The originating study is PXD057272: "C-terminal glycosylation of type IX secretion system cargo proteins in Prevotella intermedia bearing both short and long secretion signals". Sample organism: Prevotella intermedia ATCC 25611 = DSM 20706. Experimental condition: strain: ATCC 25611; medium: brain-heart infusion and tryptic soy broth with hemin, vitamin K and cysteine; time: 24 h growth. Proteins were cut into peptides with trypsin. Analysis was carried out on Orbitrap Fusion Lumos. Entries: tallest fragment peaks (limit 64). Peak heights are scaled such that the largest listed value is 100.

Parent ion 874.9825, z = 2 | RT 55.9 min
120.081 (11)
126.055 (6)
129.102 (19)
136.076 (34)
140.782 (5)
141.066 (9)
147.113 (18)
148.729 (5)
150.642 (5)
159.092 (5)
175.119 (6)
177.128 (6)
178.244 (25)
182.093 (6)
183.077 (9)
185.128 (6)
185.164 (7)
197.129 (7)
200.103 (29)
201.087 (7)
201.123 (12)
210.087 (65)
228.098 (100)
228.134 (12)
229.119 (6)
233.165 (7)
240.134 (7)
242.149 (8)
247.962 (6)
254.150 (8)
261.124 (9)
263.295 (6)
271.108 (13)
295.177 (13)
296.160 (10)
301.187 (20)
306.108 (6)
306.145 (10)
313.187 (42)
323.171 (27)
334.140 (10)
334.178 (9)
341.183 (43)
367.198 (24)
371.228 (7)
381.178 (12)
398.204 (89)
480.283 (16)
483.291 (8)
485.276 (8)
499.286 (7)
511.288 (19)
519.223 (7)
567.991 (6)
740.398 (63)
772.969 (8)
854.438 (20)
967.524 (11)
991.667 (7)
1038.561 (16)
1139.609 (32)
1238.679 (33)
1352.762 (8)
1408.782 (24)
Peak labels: 147.113 [y1], 367.198 [y3], 480.283 [y4], 740.398 [y6], 854.438 [y7], 967.524 [y8], 1038.561 [y9], 1139.609 [y10], 1238.679 [y11], 1408.782 [y13], 141.066 [b1], 228.098 [b2], 341.183 [b3], 398.204 [b4], 511.288 [b5], 129.102 [y1-H2O], 210.087 [b2-H2O], 323.171 [b3-H2O], 381.178 [b4-NH3], 200.103 [a2], 313.187 [a3], 483.291 [a5], 185.128 [AL internal], 201.123 [SI internal], 228.134 [LN internal], 261.124 [PY internal], 334.178 [YIG internal], 371.228 [SIGI internal], 136.076 [immonium Y]
Proposed sequence: (+26.02)-NSIGIVTALNPYIGYK [0.90]
Modifications: an acetaldehyde adduct on the N-terminus | Error: -0.2 ppm | Share of listed intensity explained: 73% | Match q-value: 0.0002 | Observed mass: 1747.950 Da